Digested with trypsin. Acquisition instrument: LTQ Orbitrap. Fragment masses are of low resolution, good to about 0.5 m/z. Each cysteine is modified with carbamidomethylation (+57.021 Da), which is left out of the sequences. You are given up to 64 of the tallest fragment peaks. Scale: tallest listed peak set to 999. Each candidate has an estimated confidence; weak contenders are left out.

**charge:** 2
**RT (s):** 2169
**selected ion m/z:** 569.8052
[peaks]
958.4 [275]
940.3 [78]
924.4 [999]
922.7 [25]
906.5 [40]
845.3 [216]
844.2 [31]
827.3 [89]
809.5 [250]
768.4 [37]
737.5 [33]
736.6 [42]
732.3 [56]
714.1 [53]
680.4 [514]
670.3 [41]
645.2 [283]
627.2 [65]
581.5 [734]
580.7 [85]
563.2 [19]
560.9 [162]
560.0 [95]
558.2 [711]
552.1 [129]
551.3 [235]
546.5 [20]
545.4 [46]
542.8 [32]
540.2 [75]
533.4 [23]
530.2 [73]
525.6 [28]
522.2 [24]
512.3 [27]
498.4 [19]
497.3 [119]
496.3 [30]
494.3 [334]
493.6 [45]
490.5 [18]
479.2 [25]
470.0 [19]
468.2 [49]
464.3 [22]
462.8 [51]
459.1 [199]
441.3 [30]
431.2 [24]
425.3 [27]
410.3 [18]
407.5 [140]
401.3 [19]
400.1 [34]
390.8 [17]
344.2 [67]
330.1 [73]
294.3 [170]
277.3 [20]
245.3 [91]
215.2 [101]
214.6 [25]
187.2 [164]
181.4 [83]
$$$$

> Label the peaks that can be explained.
y1 +R[Label:13C(6)] at 181.4 | y2 +L at 294.3 | y3 +L at 407.5 | y4 +S at 494.3 | y5 +S at 581.5 | y6 +V at 680.4 | y7 +E at 809.5 | y8 +D at 924.4 | y8++ at 462.8 | y9++ +V at 512.3 | b2 +DV at 215.2 | b3 +D at 330.1 | b4 +E at 459.1 | b5 +V at 558.2 | b6 +S at 645.2 | b7 +S at 732.3 | b8 +L at 845.3 | b9 +L at 958.4 | y8-H2O at 906.5 | b5-H2O at 540.2 | b6-H2O at 627.2 | b7-H2O at 714.1 | b8-H2O at 827.3 | b9-H2O at 940.3 | a2 at 187.2 | a4 at 431.2 | p-H2O++ at 560.9

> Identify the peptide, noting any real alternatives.
DVDEVSSLLR[Label:13C(6)]
Confidence: 99%
Other possibilities: none

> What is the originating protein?
T-complex protein 1 subunit theta (Cct8, P42932), residues 156 to 165; the same sequence is also encoded elsewhere (other genes: 1).

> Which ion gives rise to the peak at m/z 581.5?
The ion observed at m/z 581.5 is y5. It represents the last 5 residues (SSLLR), charge 1+.